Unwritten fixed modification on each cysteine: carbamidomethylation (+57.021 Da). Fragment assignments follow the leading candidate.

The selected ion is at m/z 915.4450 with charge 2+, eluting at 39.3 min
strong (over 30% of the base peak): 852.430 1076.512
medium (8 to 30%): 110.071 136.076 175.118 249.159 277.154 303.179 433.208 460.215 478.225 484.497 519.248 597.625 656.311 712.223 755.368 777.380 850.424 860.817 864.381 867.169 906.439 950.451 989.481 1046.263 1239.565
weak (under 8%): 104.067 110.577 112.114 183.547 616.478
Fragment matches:
  175.12 y1
  303.18 y2
  519.25 y4
  656.31 y5
  755.37 y6
  852.43 y7
  989.48 y8
  1076.51 y9
  1239.57 y10
  777.38 y13²⁺
  277.15 b2
  478.23 b4
  460.22 b4-H2O
  249.16 a2
  906.44 prec-H2O²⁺
  110.07 H immonium
  136.08 Y immonium
Peptide call: LYNSLYSHPVHSEQR (0.99)
Calculated mass: 1828.8856 Da
Error: -5.6 ppm
Cleavages seen: 11 of 14
Measured neutral mass: 1828.875 Da
Order not fixed by the main ion series: L1-Y2, N3-S4, S12-E13

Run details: The sample was digested using trypsin. The mass spectrometer used was Q Exactive, with HCD as the fragmentation method.